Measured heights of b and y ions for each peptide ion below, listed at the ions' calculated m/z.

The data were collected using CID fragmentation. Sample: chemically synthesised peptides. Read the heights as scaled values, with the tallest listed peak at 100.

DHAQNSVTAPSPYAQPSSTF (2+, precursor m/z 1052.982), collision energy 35
452.189 2 b4
538.251 33 y5
566.232 3 b5
653.264 2 b6
666.309 7 y6
737.346 3 y7
752.332 15 b7
853.380 22 b8
876.403 3 b17^2+
900.410 1 y8
919.919 4 b18^2+
924.417 70 b9
970.443 11 b19^2+
995.469 4 y19^2+
997.463 24 y9
1021.470 9 b10
1084.495 3 y10
1108.502 15 b11
1181.547 100 y11
1252.584 29 y12
1353.632 22 y13
1368.618 12 b13
1439.655 12 b14
1452.701 2 y14
1539.733 2 y15
1567.714 53 b15

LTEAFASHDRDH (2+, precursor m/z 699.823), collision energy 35
215.139 6 b2
271.104 5 y2
344.182 5 b3
383.665 2 y6^2+
415.219 12 b4
419.184 6 y7^2+
427.205 38 y3
486.725 3 b9^2+
492.718 5 y8^2+
528.236 42 y9^2+
542.232 29 y4
562.287 7 b5
564.775 15 b10^2+
592.758 46 y10^2+
622.289 100 b11^2+
633.324 10 b6
643.281 35 y11^2+
679.291 37 y5
720.356 1 b7
766.323 70 y6
837.360 80 y7
857.415 13 b8
972.442 43 b9
984.428 42 y8
1055.465 17 y9
1128.543 9 b10
1184.508 6 y10
1243.570 77 b11

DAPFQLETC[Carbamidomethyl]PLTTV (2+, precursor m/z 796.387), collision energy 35
284.124 3 b3
320.182 7 y3
431.193 5 b4
433.266 3 y4
530.318 100 y5
559.251 14 b5
672.335 62 b6
690.349 38 y6
801.378 9 b7
902.425 36 b8
920.439 59 y8
1033.523 18 y9
1062.456 80 b9
1159.509 4 b10
1161.582 8 y10
1272.593 14 b11
1373.641 23 b12

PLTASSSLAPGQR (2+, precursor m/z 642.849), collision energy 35
211.144 4 b2
312.192 6 b3
360.199 3 y3
364.706 6 y7^2+
383.229 22 b4
451.738 6 y9^2+
457.252 100 y4
470.261 7 b5
528.289 49 y5
537.781 3 y11^2+
557.293 7 b6
594.323 6 y12^2+
728.405 17 y7
757.409 13 b8
815.437 20 y8
828.446 33 b9
902.469 24 y9
925.499 1 b10
973.506 12 y10
1074.554 27 y11
1110.579 2 b12

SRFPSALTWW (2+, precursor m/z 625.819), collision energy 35
205.097 21 y1
244.140 7 b2
288.150 27 b5^2+
391.176 59 y2
488.262 3 b4
492.224 38 y3
523.775 82 b9^2+
575.294 8 b5
605.308 11 y4
646.331 17 b6
676.345 4 y5
759.415 87 b7
763.377 1 y6
860.430 100 y7
1007.499 13 y8
1046.542 98 b9